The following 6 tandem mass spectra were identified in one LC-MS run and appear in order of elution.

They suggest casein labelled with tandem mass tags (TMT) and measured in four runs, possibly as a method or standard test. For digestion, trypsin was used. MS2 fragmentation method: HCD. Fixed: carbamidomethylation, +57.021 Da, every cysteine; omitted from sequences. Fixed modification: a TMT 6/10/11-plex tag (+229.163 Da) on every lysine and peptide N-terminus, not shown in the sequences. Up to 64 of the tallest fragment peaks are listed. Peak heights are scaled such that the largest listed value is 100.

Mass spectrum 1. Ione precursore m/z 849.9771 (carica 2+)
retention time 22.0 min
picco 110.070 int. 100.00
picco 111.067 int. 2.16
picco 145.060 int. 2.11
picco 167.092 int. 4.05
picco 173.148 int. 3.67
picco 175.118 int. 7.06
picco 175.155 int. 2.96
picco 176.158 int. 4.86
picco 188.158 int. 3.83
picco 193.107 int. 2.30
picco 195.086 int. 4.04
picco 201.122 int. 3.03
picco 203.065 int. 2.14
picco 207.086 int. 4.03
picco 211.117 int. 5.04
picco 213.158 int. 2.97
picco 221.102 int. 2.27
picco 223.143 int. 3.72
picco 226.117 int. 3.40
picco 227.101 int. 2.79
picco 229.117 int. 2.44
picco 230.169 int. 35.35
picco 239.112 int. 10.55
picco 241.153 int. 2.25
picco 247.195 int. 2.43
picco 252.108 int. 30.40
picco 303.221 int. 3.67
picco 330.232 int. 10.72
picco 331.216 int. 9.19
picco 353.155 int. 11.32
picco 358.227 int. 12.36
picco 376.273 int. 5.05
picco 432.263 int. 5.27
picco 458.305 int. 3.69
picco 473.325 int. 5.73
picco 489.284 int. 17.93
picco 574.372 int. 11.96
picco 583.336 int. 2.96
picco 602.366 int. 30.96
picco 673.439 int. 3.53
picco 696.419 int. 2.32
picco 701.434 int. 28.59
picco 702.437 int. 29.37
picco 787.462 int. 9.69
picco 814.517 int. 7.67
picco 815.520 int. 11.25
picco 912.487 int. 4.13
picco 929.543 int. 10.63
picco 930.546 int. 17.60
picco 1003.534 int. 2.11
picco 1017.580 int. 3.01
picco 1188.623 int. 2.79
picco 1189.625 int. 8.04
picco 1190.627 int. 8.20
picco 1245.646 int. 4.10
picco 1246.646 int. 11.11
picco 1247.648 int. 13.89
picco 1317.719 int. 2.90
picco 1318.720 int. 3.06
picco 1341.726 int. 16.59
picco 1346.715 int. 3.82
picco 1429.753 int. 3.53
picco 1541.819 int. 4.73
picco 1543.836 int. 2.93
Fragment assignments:
m/z 175.118: y(1)
m/z 230.169: intact tag
m/z 330.232: a(1)
m/z 358.227: b(1)
m/z 458.305: y(4)
m/z 583.336: b(4)
m/z 696.419: b(5)
m/z 787.462: y(7)
m/z 912.487: b(7)
m/z 1003.534: y(9)
m/z 1341.726: y(13)
Rank 1: QPGAITDLSEAVLR (prob. 0.90)
Mods: only the fixed ones
Error: -7.0 ppm
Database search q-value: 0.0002
Order taken from the database: P2-A4, T6-D7, L8-E10, A11-L13

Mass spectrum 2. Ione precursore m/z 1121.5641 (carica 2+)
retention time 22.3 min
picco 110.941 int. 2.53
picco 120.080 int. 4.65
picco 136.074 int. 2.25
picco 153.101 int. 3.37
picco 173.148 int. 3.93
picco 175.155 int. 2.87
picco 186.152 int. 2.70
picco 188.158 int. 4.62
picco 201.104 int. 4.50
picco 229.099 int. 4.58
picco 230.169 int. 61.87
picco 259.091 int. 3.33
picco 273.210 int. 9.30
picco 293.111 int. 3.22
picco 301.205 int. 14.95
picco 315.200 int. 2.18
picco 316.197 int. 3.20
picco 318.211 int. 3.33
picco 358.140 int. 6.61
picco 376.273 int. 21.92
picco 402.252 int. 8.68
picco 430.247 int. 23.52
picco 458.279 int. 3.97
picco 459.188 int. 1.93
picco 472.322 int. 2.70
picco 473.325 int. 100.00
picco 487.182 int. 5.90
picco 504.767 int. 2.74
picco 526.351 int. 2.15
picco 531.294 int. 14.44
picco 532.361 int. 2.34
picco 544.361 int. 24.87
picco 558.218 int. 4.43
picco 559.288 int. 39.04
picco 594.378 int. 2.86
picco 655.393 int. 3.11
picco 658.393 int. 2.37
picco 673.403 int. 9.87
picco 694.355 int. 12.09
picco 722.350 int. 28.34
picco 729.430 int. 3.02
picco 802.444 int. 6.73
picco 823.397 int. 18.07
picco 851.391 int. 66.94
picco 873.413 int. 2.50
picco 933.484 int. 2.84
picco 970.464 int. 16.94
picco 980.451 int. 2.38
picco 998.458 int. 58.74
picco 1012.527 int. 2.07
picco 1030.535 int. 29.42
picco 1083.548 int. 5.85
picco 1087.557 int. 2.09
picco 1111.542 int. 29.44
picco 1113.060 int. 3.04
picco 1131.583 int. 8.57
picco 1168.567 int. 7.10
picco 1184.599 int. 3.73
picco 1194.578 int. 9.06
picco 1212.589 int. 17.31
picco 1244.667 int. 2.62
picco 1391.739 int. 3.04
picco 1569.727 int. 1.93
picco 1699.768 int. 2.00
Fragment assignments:
m/z 120.080: immonium F
m/z 136.074: immonium Y
m/z 201.104: internal-PM-CO
m/z 229.099: internal-PM
m/z 230.169: intact tag
m/z 259.091: internal-EE
m/z 273.210: a(1)
m/z 293.111: internal-EY
m/z 301.205: b(1)
m/z 358.140: internal-PME
m/z 376.273: y(1)
m/z 402.252: a(2)
m/z 430.247: b(2)
m/z 459.188: internal-TPME
m/z 473.325: y(2)
m/z 487.182: internal-PMEE
m/z 526.351: y(3)-H2O
m/z 531.294: a(3)
m/z 544.361: y(3)
m/z 558.218: internal-PMEEA
m/z 559.288: b(3)
m/z 655.393: y(4)-H2O
m/z 673.403: y(4)
m/z 694.355: a(4)
m/z 722.350: b(4)
m/z 802.444: y(5)
m/z 823.397: a(5)
m/z 851.391: b(5)
m/z 933.484: y(6)
m/z 970.464: a(6)
m/z 980.451: b(6)-H2O
m/z 998.458: b(6)
m/z 1012.527: y(7)-H2O
m/z 1030.535: y(7)
m/z 1083.548: a(7)
m/z 1111.542: b(7)
m/z 1131.583: y(8)
m/z 1184.599: a(8)
m/z 1194.578: b(8)-H2O
m/z 1212.589: b(8)
m/z 1244.667: y(9)
m/z 1391.739: y(10)
m/z 1569.727: b(11)
Rank 1: AEEYEFLTPMEEAPK (prob. 0.99)
Mods: only the fixed ones
Error: -6.4 ppm
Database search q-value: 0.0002
Order taken from the database: none

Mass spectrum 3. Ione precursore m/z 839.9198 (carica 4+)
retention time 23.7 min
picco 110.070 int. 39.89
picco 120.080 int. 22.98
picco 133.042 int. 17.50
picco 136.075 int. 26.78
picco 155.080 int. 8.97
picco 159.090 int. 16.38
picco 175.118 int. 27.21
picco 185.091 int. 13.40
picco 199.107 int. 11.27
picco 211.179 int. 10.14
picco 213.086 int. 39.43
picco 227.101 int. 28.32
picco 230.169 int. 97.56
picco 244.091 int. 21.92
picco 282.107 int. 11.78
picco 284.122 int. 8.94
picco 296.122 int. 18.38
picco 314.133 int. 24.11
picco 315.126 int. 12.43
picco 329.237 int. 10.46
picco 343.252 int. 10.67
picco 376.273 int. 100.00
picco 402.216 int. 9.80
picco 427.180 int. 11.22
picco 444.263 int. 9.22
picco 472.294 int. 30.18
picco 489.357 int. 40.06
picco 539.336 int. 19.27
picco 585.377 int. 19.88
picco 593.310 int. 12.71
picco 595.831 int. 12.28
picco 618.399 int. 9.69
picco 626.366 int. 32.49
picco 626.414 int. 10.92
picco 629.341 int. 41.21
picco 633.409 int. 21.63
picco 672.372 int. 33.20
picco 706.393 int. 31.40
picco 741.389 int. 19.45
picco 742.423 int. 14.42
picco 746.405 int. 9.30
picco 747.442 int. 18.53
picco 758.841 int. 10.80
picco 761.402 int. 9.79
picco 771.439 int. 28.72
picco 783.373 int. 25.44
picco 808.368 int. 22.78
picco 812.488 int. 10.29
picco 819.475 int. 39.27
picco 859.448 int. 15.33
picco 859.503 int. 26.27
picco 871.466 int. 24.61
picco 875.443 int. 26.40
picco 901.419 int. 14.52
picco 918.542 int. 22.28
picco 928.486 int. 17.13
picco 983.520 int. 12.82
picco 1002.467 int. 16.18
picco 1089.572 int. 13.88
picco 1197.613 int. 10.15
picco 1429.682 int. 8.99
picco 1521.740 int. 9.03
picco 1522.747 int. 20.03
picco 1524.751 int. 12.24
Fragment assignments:
m/z 133.042: immonium C(cam)
m/z 230.169: intact tag
m/z 284.122: internal-EGP
m/z 376.273: y(1)
m/z 402.216: b(2)
m/z 489.357: y(2)
m/z 629.341: b(4)
m/z 633.409: y(4)
m/z 742.423: b(5)
m/z 859.503: y(6)
m/z 871.466: b(6)
m/z 928.486: b(7)
Rank 1: GDINIEGPSMNIEGPELNVECPEGSLK (prob. 0.90)
Mods: only the fixed ones
Error: -5.4 ppm
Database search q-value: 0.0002
Order taken from the database: G1-D2, I3-N4, P8-C21, P22-E23, G24-S25

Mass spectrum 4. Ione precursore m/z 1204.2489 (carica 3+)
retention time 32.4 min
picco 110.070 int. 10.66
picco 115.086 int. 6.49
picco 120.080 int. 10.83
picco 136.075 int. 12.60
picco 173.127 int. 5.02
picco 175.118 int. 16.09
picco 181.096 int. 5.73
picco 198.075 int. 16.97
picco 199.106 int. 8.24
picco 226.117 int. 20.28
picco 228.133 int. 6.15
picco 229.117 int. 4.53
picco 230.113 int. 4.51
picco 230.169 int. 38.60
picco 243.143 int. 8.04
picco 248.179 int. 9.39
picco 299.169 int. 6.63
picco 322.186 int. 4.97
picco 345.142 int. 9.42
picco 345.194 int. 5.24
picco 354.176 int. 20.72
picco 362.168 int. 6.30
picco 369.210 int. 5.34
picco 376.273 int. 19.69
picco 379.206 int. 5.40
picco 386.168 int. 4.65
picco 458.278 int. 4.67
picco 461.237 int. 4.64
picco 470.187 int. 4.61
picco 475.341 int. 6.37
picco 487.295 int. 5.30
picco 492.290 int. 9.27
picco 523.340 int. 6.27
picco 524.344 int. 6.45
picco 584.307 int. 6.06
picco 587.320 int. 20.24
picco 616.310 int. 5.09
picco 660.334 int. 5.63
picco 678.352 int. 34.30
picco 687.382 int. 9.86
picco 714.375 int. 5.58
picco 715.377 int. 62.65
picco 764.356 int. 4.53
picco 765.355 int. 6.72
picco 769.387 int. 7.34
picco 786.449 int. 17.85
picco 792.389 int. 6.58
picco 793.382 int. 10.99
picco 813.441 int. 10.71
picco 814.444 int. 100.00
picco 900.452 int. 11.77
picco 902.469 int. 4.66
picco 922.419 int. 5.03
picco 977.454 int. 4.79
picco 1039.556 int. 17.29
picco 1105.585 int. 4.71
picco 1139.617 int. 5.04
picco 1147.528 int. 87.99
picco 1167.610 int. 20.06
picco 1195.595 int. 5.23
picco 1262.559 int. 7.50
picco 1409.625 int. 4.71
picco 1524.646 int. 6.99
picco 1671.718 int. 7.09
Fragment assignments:
m/z 120.080: immonium F
m/z 136.075: immonium Y
m/z 175.118: y(1)
m/z 181.096: internal-PT-H2O
m/z 199.106: internal-PT
m/z 226.117: internal-PQ
m/z 228.133: internal-QV
m/z 230.169: intact tag
m/z 299.169: internal-VQA
m/z 322.186: y(2)
m/z 345.194: b(1)
m/z 354.176: internal-PQQ
m/z 362.168: internal-PTY
m/z 379.206: y(3)
m/z 458.278: b(2)
m/z 461.237: internal-PTYV
m/z 470.187: internal-DPQE
m/z 492.290: y(4)
m/z 587.320: b(3)
m/z 660.334: internal-PTYVQA
m/z 678.352: y(6)
m/z 687.382: a(4)
m/z 715.377: b(4)
m/z 786.449: a(5)
m/z 793.382: y(7)
m/z 814.444: b(5)
m/z 922.419: y(8)
m/z 1039.556: b(7)
m/z 1139.617: a(8)
m/z 1147.528: y(10)
m/z 1167.610: b(8)
m/z 1262.559: y(11)
m/z 1409.625: y(12)
m/z 1524.646: y(13)
m/z 1671.718: y(14)
Rank 1: DIEQVPQQPTYVQALFDFDPQEDGELGFR (prob. 0.99)
Mods: only the fixed ones
Error: -6.0 ppm
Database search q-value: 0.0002
Order taken from the database: P6-Q7, P9-L15, P20-Q21, G24-E25

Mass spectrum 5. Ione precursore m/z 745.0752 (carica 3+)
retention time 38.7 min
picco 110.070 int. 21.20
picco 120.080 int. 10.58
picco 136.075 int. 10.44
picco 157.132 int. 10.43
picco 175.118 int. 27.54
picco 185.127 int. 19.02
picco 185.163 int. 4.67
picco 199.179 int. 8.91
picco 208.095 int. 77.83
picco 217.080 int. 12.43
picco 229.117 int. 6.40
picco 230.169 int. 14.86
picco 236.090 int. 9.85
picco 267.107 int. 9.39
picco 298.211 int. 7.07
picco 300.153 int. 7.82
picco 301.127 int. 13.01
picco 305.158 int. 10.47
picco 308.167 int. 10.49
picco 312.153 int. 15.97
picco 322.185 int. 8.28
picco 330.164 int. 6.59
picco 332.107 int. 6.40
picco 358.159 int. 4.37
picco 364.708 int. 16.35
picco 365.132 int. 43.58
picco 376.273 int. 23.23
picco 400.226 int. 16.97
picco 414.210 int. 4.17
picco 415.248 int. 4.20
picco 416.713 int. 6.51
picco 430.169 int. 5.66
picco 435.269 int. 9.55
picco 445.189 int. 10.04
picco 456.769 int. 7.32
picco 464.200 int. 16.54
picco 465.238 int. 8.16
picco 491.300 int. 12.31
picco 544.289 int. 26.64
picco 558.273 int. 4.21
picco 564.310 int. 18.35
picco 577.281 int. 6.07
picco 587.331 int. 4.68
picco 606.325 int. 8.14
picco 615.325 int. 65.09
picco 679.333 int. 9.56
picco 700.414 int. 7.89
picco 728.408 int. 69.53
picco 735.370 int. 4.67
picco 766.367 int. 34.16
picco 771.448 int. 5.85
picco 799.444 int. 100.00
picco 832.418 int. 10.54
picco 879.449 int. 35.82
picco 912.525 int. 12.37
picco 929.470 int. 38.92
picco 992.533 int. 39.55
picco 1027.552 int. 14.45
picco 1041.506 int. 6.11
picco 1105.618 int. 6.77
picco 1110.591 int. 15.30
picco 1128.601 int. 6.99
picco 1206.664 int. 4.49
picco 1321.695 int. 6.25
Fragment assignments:
m/z 120.080: immonium F
m/z 157.132: internal-AL-CO
m/z 175.118: y(1)
m/z 185.127: internal-AL
m/z 217.080: internal-DT
m/z 229.117: internal-ID
m/z 230.169: intact tag
m/z 298.211: internal-LAI
m/z 300.153: internal-AID
m/z 305.158: y(2)-NH3
m/z 312.153: internal-IDT-H2O
m/z 322.185: y(2)
m/z 330.164: internal-IDT
m/z 332.107: internal-SDE
m/z 358.159: internal-DEL
m/z 415.248: b(2)
m/z 435.269: y(3)
m/z 445.189: internal-ISDE
m/z 544.289: b(3)
m/z 564.310: y(4)
m/z 587.331: a(4)
m/z 615.325: b(4)
m/z 679.333: y(5)
m/z 700.414: a(5)
m/z 728.408: b(5)
m/z 766.367: y(6)
m/z 771.448: a(6)
m/z 799.444: b(6)
m/z 879.449: y(7)
m/z 912.525: b(7)
m/z 992.533: y(8)
m/z 1027.552: b(8)
m/z 1105.618: y(9)
m/z 1110.591: b(9)-H2O
m/z 1128.601: b(9)
m/z 1206.664: y(10)
m/z 1321.695: y(11)
Rank 1: ANEALAIDTLLISDELFR (prob. 0.99)
Mods: only the fixed ones
Error: -7.5 ppm
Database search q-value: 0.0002
Order taken from the database: A1-N2

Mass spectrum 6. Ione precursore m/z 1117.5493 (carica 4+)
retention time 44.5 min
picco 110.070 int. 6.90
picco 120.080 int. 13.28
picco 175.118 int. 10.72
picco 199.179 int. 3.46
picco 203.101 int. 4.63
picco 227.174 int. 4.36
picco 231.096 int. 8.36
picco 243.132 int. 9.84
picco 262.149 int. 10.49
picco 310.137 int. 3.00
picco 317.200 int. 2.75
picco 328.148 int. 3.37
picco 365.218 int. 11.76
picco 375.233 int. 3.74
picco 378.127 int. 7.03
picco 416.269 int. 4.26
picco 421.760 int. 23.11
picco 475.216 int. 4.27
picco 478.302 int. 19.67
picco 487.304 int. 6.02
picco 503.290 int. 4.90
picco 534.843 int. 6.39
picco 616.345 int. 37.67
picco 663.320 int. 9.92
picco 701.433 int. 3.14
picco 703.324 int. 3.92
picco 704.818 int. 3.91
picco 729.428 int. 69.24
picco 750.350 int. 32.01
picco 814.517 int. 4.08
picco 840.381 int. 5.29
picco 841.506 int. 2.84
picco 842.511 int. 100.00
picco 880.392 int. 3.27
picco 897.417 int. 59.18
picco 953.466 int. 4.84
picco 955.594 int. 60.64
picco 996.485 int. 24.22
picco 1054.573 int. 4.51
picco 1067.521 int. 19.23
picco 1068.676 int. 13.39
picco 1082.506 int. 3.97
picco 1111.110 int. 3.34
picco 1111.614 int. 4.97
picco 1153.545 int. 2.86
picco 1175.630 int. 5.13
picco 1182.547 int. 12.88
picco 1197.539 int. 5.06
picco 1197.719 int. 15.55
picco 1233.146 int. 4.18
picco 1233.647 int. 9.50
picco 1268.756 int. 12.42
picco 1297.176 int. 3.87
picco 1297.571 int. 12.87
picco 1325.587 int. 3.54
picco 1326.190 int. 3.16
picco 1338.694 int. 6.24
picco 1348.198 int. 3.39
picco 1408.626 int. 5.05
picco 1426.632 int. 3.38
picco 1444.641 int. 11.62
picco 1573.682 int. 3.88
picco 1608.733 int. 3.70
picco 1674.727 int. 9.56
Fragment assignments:
m/z 110.070: immonium H
m/z 120.080: immonium F
m/z 175.118: y(1)
m/z 199.179: internal-LL-CO
m/z 203.101: internal-TE-CO
m/z 227.174: internal-LL
m/z 231.096: internal-TE
m/z 243.132: internal-EL
m/z 262.149: y(2)
m/z 310.137: internal-PTE-H2O
m/z 317.200: b(1)
m/z 328.148: internal-PTE
m/z 375.233: y(3)
m/z 378.127: internal-FDD
m/z 416.269: b(2)
m/z 475.216: internal-PTEF
m/z 487.304: b(3)
m/z 503.290: y(4)
m/z 616.345: b(4)
m/z 663.320: y(5)
m/z 701.433: a(5)
m/z 703.324: internal-PTEFVE
m/z 729.428: b(5)
m/z 750.350: y(6)
m/z 814.517: a(6)
m/z 842.511: b(6)
m/z 880.392: y(7)-NH3
m/z 897.417: y(7)
m/z 955.594: b(7)
m/z 996.485: y(8)
m/z 1054.573: b(17) 2+
m/z 1067.521: y(9)
m/z 1068.676: b(8)
m/z 1111.110: b(18) 2+
m/z 1111.614: b(18) 2+ 13C
m/z 1175.630: b(19) 2+
m/z 1182.547: y(10)
m/z 1197.719: b(9)
m/z 1233.146: b(20) 2+
m/z 1233.647: b(20) 2+ 13C
m/z 1268.756: b(10)
m/z 1297.176: b(21) 2+
m/z 1297.571: y(11)
m/z 1338.694: b(22)-H2O 2+
m/z 1426.632: y(12)-H2O
m/z 1444.641: y(12)
m/z 1573.682: y(13)
m/z 1674.727: y(14)
Rank 1: SVAELLIIEAPTEFVEHLEDQTVTEFDDAVFSCQLSR (prob. 0.99)
Mods: only the fixed ones
Error: -8.1 ppm
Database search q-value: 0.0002
Order taken from the database: P11-H17, T22-V23